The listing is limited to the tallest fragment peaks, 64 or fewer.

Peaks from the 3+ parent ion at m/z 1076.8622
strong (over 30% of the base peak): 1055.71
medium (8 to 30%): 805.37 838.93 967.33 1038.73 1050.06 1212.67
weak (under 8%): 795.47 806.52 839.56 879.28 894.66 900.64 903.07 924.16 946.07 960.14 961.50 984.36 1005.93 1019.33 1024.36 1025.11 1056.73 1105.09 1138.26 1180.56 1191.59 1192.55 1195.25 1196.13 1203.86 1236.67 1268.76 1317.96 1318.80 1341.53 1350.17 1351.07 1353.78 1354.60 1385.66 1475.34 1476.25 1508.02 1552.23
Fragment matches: y6 (805.37), y10 (1191.59), y14 2+ (838.93), y16 2+ (960.14), y19 2+ (1138.26), y20 2+ (1195.25), y21 2+ (1268.76), y22 2+ (1350.17), y23 2+ (1385.66), y24 3+ (967.33), y26 3+ (1038.73), b21 2+ (1212.67), y6 isotope (806.52), y10 isotope (1192.55)
Candidates, best first: {"DVDEAYM[+15.9949]NKVELESRLEGLTDE[+14.0157]INFLR": "80%"}

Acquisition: Origin (species): Homo sapiens. Recorded for this sample: strain: MCF-7; material: cells; extract: immunoprecipitate, in-gel trypsin digest. Protease: trypsin. Low-resolution MS/MS; allow 0.5 m/z on fragment masses.